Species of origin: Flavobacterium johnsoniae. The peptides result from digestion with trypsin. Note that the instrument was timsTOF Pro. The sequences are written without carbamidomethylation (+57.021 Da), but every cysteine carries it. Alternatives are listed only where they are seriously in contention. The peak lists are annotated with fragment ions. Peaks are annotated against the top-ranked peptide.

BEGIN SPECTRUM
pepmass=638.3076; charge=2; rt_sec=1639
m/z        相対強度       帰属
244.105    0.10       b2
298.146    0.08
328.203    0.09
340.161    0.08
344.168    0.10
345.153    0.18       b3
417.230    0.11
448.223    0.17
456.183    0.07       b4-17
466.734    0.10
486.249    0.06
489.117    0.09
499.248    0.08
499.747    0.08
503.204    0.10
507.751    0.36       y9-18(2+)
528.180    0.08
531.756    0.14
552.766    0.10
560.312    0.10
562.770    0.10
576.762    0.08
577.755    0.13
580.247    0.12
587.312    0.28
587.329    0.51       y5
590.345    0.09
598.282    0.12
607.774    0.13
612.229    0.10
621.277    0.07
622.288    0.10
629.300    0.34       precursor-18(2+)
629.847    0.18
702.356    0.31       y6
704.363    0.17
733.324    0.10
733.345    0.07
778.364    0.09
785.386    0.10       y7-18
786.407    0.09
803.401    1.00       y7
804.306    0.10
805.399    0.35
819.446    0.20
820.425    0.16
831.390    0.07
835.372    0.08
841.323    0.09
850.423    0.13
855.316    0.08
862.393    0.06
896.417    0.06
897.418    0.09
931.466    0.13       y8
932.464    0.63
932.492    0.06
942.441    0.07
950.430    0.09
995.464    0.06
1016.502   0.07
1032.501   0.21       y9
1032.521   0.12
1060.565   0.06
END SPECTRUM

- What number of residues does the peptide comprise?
  Its length is 11 residues.

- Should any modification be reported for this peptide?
  Negative.

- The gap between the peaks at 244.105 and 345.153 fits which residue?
  The peaks are 101.048 apart, matching threonine (T) with residue mass 101.048.

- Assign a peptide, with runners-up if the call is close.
  GWTQTDGLQNR - 99%

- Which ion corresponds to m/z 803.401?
  Ion y7 is the peak at m/z 803.401: the last 7 residues (TDGLQNR), charge 1+.